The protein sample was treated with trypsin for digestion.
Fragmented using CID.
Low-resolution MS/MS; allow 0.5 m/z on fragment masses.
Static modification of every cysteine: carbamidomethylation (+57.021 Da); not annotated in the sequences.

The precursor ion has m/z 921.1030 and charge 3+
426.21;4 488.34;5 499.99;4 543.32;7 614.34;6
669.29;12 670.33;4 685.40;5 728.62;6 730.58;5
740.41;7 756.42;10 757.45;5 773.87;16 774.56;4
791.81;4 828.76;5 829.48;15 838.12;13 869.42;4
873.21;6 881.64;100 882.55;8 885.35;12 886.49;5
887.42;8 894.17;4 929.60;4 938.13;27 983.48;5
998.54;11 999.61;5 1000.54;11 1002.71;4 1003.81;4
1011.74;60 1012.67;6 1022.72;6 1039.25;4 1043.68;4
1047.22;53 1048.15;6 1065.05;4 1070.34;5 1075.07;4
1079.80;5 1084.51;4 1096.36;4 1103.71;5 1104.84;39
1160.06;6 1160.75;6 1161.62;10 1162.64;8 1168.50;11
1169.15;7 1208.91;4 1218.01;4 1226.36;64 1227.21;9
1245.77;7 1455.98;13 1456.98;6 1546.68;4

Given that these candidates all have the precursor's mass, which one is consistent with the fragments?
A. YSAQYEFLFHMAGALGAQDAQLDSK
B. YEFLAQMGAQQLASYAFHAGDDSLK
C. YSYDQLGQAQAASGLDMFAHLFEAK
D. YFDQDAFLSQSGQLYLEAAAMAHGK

Answer: D
How many b and y ions match? 5 for A, 3 for B, 1 for C and 24 for D.

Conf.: 99%
Fragment assignments: y5+ 543.32, y6+ 614.34, y7+ 685.40, y8+ 756.42, y9+ 885.35, y10+ 998.54, y10++ 499.99, y11+ 1161.62, y14++ 730.58, y15+ 1546.68, y15++ 773.87, y16++ 838.12, y17++ 881.64, y18++ 938.13, y19++ 1011.74, y20++ 1047.22, y21++ 1104.84, y22++ 1168.50, y23++ 1226.36, b3+ 426.21, b5+ 669.29, b6+ 740.41, b7+ 887.42, b8+ 1000.54, b7-H2O+ 869.42, b8-NH3+ 983.48, b5+ iso1 670.33, y8+ iso1 757.45, y9+ iso1 886.49, y10+ iso1 999.61, y11+ iso1 1162.64